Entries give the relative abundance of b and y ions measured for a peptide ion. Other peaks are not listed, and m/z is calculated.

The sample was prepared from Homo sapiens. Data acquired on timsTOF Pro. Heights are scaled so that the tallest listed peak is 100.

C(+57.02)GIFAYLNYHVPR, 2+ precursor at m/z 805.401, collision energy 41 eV
• 272.172 → 100 = y2
• 331.143 → 100 = b3
• 371.240 → 49 = y3
• 478.212 → 33 = b4
• 508.299 → 16 = y4
• 549.249 → 75 = b5
• 671.362 → 80 = y5
• 785.405 → 86 = y6
• 898.489 → 95 = y7
• 939.439 → 13 = b8
• 1061.553 → 82 = y8
• 1132.590 → 75 = y9
• 1279.658 → 13 = y10

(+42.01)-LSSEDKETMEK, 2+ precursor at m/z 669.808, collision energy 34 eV
• 276.155 → 71 = y2
• 407.196 → 65 = y3
• 508.244 → 34 = y4
• 574.235 → 51 = b5
• 637.286 → 100 = y5
• 702.330 → 63 = b6
• 765.381 → 97 = y6
• 880.408 → 79 = y7
• 1009.451 → 35 = y8
• 1063.461 → 15 = b9
• 1096.483 → 37 = y9
• 1192.504 → 18 = b10

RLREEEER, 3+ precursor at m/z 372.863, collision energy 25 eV
• 213.650 → 100 = b3^2
• 304.162 → 41 = y2
• 342.693 → 75 = b5^2
• 407.214 → 75 = b6^2
• 424.199 → 46 = y6^2
• 433.204 → 31 = y3
• 471.736 → 72 = b7^2
• 480.741 → 53 = y7^2
• 562.247 → 10 = y4
• 691.289 → 89 = y5
• 942.464 → 20 = b7

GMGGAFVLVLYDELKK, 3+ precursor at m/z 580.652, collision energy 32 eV
• 246.091 → 42 = b3
• 275.208 → 32 = y2
• 374.149 → 23 = b5
• 388.292 → 17 = y3
• 454.758 → 43 = y7^2
• 504.292 → 36 = y8^2
• 517.334 → 54 = y4
• 521.218 → 40 = b6
• 560.834 → 34 = y9^2
• 610.368 → 28 = y10^2
• 620.286 → 32 = b7
• 632.361 → 47 = y5
• 683.903 → 27 = y11^2
• 733.370 → 14 = b8
• 747.932 → 39 = y13^2
• 776.443 → 29 = y14^2
• 795.425 → 56 = y6
• 797.421 → 30 = b15^2
• 832.439 → 6 = b9
• 908.509 → 79 = y7
• 1007.577 → 88 = y8
• 1120.661 → 100 = y9
• 1219.730 → 38 = y10
• 1366.798 → 19 = y11

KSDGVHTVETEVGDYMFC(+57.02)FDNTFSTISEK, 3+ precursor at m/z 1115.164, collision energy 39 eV
• 363.182 → 40 = b7^2
• 363.187 → 88 = y3
• 476.271 → 55 = y4
• 487.251 → 11 = b5
• 577.319 → 41 = y5
• 624.310 → 11 = b6
• 664.351 → 24 = y6
• 670.328 → 55 = b13^2
• 727.842 → 82 = b14^2
• 798.356 → 87 = y13^2
• 809.373 → 38 = b15^2
• 811.420 → 28 = y7
• 824.426 → 24 = b8
• 874.893 → 100 = b16^2
• 912.467 → 47 = y8
• 945.408 → 26 = y15^2
• 948.428 → 54 = b17^2
• 953.469 → 32 = b9
• 1028.443 → 75 = b18^2
• 1080.966 → 28 = y18^2
• 1101.977 → 66 = b19^2
• 1141.537 → 12 = y10
• 1159.491 → 25 = b20^2
• 1183.559 → 42 = b11
• 1196.011 → 25 = y20^2
• 1216.512 → 73 = b21^2
• 1260.533 → 50 = y21^2
• 1288.606 → 55 = y11
• 1454.676 → 58 = b14
• 1491.152 → 27 = b26^2

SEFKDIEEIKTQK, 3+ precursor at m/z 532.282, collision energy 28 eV
• 217.082 → 52 = b2
• 373.724 → 100 = y6^2
• 376.219 → 19 = y3
• 492.245 → 10 = b4
• 504.314 → 26 = y4
• 552.301 → 59 = y9^2
• 607.272 → 49 = b5
• 610.314 → 35 = b10^2
• 616.348 → 22 = y10^2
• 617.398 → 19 = y5
• 660.838 → 19 = b11^2
• 689.882 → 42 = y11^2
• 720.356 → 25 = b6
• 746.441 → 15 = y6
• 849.399 → 16 = b7
• 875.483 → 16 = y7
• 978.441 → 25 = b8
• 988.567 → 25 = y8
• 1103.594 → 35 = y9

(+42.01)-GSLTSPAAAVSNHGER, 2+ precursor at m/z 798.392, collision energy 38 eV
• 304.162 → 28 = y2
• 401.203 → 34 = b4
• 585.288 → 19 = b6
• 699.317 → 20 = y6
• 798.385 → 55 = y7
• 798.399 → 100 = b9
• 897.468 → 29 = b10
• 1011.497 → 35 = y10

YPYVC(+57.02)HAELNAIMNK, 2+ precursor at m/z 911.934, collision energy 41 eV
• 261.123 → 7 = b2
• 261.156 → 9 = y2
• 392.196 → 42 = y3
• 424.187 → 49 = b3
• 505.280 → 26 = y4
• 523.255 → 100 = b4
• 576.317 → 30 = y5
• 683.286 → 26 = b5
• 690.360 → 39 = y6
• 803.444 → 19 = y7
• 820.345 → 26 = b6
• 891.382 → 27 = b7
• 932.487 → 8 = y8
• 1003.524 → 38 = y9
• 1133.508 → 15 = b9
• 1140.583 → 19 = y10
• 1300.614 → 7 = y11
• 1431.673 → 30 = b12
• 1562.713 → 34 = b13

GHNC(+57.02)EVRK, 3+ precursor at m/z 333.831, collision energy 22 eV
• 195.088 → 29 = b2
• 309.131 → 41 = b3
• 402.282 → 41 = y3
• 469.161 → 18 = b4
• 531.325 → 100 = y4
• 691.356 → 33 = y5

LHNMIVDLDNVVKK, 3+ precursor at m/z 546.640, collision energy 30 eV
• 251.150 → 10 = b2
• 275.208 → 44 = y2
• 351.711 → 32 = y6^2
• 365.193 → 72 = b3
• 374.276 → 33 = y3
• 465.766 → 10 = y8^2
• 473.345 → 70 = y4
• 496.234 → 100 = b4
• 587.388 → 36 = y5
• 609.318 → 44 = b5
• 702.414 → 58 = y6
• 708.386 → 18 = b6
• 815.499 → 37 = y7
• 823.413 → 30 = b7
• 930.525 → 22 = y8
• 1142.678 → 9 = y10

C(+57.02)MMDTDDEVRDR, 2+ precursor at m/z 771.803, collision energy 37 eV
• 292.078 → 51 = b2
• 446.247 → 49 = y3
• 538.146 → 55 = b4
• 754.220 → 71 = b6
• 789.385 → 100 = y6
• 1005.460 → 22 = y8

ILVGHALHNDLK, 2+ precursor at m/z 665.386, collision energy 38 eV
• 260.197 → 66 = y2
• 375.224 → 100 = y3
• 520.324 → 36 = b5
• 626.326 → 81 = y5
• 1004.527 → 27 = y9
• 1070.574 → 36 = b10